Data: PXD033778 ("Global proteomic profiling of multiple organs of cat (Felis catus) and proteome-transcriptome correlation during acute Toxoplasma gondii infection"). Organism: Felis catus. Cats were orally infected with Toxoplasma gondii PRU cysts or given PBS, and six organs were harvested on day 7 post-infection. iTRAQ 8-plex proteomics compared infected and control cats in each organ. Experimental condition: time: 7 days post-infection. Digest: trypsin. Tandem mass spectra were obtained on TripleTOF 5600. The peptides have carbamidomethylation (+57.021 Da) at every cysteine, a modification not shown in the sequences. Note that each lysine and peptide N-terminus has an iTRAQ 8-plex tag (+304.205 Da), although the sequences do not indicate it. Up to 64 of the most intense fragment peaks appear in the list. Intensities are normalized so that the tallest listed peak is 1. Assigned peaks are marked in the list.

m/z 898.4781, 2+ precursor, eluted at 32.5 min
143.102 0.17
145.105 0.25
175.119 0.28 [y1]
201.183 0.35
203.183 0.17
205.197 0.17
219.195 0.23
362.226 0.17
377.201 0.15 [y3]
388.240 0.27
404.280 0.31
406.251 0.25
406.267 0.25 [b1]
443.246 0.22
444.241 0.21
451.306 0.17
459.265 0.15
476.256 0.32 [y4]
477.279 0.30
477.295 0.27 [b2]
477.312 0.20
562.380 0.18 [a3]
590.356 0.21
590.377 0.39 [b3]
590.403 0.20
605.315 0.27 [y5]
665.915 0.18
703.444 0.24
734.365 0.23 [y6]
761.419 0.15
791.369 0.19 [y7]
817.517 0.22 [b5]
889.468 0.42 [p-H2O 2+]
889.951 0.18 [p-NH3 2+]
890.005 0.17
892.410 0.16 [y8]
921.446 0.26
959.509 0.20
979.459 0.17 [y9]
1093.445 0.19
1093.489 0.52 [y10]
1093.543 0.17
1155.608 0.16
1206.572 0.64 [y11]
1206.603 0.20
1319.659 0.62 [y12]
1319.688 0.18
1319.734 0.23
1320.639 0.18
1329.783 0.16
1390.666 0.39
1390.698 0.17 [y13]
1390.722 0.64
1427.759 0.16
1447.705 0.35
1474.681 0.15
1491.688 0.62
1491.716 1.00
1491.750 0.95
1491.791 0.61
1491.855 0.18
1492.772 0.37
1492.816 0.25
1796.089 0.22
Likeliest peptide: TALINSTGEEVAMR [firm]
Molecular formula: C68[13C]7H130N21[15N]O26S
Mass error: -2.0 ppm
Intensity explained: 31%
Bonds covered: 12 of 13
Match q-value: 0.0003
Source protein: Lamin A/C (LMNA, A0ABI7X8D9)
Taxon: Felis catus
Neutral mass: 1794.942 Da
Residues whose order the peaks leave open: A12-M13